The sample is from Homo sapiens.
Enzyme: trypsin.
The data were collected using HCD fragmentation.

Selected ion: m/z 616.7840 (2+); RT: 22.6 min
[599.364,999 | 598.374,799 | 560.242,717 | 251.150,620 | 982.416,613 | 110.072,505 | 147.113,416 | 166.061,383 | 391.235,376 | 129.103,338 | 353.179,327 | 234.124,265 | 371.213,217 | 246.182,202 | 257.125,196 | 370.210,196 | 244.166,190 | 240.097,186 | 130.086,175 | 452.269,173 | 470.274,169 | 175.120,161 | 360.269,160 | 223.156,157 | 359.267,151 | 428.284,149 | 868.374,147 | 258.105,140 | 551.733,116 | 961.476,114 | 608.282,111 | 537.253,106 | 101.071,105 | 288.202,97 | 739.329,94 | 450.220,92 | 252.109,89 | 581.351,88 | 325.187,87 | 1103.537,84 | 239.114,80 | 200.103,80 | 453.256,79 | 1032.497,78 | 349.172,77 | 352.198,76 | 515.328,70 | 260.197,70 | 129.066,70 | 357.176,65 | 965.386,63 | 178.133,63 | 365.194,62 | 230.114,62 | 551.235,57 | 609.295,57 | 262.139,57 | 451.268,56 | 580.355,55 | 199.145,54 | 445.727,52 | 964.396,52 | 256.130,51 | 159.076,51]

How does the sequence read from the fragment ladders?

Precursor m/z 616.7840 at 2+ works out to 1231.553 Da neutral mass.

Series: y; read from: C-terminus; start: water plus a proton (19.018):
y1 147.113: +128.095 = K
y2 262.139: +115.026 = D
y3 349.172: +87.033 = S
y4 450.220: +101.048 = T
y5 537.253: +87.033 = S
y7 739.329: +202.076 = perhaps A + M, or D + S, or T + T (order unknown)
y8 868.374: +129.045 = E
y9 982.416: +114.042 = N
Final y -> MH+: 250.14 = perhaps H + L/I (order unknown)

b series (read from the N-terminus; start 1.007, a proton):
b2 251.150: +250.143 = perhaps H + L/I (order unknown)
b3 365.194: +114.044 = N

These singly charged ions give only part of the sequence: [250.143 Da]NE[202.076 Da]STSDK.

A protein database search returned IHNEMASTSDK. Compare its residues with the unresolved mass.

250.143 = IH (calculated 250.143)
202.076 = MA (calculated 202.078)
Whole peptide: calculated 1231.550 Da, measured 1231.553.

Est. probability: 99%
Peak identities: H immonium = 110.072, y_1-H2O = 129.103, y_1-NH3 = 130.086, y_1 = 147.113, a_2 = 223.156, b_2 = 251.150, y_2 = 262.139, y_3 = 349.172, b_3 = 365.194, y_4 = 450.220, y_5 = 537.253, y_10-H2O²⁺ = 551.235, y_10-NH3²⁺ = 551.733, y_10²⁺ = 560.242, y_7 = 739.329, y_8 = 868.374, y_9-NH3 = 965.386, y_9 = 982.416